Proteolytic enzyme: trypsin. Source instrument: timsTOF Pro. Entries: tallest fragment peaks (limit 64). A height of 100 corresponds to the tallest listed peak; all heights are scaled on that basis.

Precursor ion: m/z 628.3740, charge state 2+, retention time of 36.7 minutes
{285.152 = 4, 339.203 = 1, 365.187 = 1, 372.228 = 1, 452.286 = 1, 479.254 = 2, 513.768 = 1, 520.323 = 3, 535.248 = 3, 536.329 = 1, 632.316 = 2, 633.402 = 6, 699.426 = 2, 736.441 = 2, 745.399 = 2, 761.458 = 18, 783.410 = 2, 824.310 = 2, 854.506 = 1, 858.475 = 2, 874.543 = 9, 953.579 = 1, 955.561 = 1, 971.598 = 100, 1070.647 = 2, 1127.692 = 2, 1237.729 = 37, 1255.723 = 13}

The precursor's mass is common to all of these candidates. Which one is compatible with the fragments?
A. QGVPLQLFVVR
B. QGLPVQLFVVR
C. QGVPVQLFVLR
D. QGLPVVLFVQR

Option A, QGVPLQLFVVR.

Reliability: 99%
Peaks accounted for:
520.323 → y4
633.402 → y5
761.458 → y6
874.543 → y7
971.598 → y8
1070.647 → y9
1127.692 → y10
285.152 → b3
736.441 → b7
365.187 → b4-NH3
339.203 → PLQ internal
452.286 → PLQL internal